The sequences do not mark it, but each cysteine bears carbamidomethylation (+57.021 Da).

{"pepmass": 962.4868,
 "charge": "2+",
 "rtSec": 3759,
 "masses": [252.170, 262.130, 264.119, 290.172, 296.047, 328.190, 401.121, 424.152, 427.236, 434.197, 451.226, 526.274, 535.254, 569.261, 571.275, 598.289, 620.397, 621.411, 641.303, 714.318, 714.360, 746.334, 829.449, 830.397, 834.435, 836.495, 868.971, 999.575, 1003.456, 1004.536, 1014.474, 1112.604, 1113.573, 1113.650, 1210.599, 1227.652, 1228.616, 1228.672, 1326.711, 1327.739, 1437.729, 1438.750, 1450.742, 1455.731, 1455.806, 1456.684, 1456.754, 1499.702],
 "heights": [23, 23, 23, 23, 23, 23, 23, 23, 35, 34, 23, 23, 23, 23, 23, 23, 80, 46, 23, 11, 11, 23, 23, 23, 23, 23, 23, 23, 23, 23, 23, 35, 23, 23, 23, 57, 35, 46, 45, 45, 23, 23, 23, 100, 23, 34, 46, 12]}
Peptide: GNPTVEVDLYTDKGLFR
Match confidence: fairly confident
Modified residues: none | Formula: C86H134N22O28 | Calculated monoisotopic mass: 1922.9738 Da | Share of listed intensity explained: 32% | Bond coverage: 5 of 16 | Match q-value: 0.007
Annotation: 328.190 (int. VEV), 451.226 (b5-H2O+), 598.289 (b6+), 620.397 (y5+), 1112.604 (y9+), 1210.599 (y10-NH3+), 1227.652 (y10+), 1326.711 (y11+), 1437.729 (y12-H2O+), 1438.750 (y12-NH3+), 1455.731 (y12+)

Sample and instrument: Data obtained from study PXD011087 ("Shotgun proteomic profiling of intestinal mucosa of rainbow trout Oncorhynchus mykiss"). The material is from Oncorhynchus mykiss. Sample conditions: material: posterior intestinal mucosa; treatment: Yersinia ruckeri biotype 2 (A7959-11) bath exposure; time: 3 days post exposure; extract: FASP tryptic digest. Proteolysis: trypsin. These spectra were measured on TripleTOF 5600.